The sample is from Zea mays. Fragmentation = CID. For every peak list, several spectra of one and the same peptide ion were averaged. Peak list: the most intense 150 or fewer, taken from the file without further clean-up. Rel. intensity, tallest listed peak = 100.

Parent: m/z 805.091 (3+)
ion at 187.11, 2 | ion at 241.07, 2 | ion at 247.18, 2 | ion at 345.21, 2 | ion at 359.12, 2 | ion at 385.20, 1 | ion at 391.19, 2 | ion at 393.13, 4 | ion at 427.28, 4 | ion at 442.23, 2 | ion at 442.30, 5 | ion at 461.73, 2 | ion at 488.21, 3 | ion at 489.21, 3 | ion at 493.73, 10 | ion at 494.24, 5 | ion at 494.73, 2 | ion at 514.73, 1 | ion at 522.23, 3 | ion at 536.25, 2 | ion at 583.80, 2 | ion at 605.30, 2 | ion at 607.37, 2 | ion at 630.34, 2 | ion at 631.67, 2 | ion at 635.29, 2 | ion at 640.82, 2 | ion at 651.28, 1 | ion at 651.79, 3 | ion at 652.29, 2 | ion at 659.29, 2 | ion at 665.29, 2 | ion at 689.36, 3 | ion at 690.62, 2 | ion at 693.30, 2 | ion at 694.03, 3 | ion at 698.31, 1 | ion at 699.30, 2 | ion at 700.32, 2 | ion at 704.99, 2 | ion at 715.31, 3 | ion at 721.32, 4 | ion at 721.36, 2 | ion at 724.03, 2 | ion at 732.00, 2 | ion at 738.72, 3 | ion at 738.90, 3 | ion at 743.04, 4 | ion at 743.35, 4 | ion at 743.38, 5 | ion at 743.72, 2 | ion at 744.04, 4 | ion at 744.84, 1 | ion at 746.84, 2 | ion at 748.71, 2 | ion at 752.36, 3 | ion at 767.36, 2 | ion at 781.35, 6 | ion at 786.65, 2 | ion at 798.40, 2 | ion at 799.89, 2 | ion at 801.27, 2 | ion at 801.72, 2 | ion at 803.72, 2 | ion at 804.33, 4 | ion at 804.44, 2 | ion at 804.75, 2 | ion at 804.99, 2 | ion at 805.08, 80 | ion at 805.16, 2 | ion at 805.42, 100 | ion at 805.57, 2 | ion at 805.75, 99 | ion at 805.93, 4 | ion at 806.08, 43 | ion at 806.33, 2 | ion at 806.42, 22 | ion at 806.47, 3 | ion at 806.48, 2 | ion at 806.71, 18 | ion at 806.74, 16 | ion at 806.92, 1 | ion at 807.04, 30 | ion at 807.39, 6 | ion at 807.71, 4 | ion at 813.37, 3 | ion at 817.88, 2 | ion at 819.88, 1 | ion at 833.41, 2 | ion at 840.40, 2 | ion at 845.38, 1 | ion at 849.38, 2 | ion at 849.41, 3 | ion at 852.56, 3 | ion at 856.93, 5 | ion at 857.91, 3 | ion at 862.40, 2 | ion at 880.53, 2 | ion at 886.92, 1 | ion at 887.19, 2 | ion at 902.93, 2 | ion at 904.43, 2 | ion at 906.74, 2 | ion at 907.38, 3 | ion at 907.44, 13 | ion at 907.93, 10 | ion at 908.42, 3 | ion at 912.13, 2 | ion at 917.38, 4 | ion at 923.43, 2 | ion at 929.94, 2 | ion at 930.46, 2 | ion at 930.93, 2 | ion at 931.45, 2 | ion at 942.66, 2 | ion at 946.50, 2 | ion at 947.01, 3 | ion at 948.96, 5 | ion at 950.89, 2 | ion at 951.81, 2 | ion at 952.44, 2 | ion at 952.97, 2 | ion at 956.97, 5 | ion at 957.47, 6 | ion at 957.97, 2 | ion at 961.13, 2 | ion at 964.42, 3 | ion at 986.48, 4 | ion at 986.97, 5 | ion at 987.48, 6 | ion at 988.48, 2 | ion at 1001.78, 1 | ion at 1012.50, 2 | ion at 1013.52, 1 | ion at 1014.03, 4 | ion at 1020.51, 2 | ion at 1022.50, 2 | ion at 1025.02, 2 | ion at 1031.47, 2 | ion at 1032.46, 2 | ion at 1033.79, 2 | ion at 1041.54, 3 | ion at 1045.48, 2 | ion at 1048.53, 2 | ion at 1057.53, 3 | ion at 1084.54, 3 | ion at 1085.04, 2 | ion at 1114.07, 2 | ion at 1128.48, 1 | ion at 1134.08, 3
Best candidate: SVFGMHEEDRLPYPTVIPVVK (0.90)
Modifications: none; Molecular formula: C111H173N27O31S; Theoretical neutral mass: 2412.2512 Da; Explained intensity: 51%; Backbone bonds with an ion: 11 of 20
Peak annotations: precursor+++ 13C = 805.42; precursor+++ 13C2 = 805.75; precursor+++ = 805.08; precursor+++ 13C3 = 806.08; b13++ = 781.35; b17++ 13C2 = 987.48; y19+++ 13C = 743.38; a5 = 494.24; y4 = 442.30; b17++ 13C = 986.97; b8 = 917.38; y19+++ 13C3 = 744.04; y19+++ = 743.04; b17++ = 986.48; y16++ 13C = 947.01; y18+++ = 694.03; y8 = 852.56; b19++ = 1084.54; b20++ = 1134.08; b5 = 522.23; b16++ = 929.94; y19+++ 13C2 = 743.72; b19++ 13C = 1085.04; y16++ = 946.50; b2 = 187.11; b4 = 391.19; b6 = 659.29; y19++ = 1114.07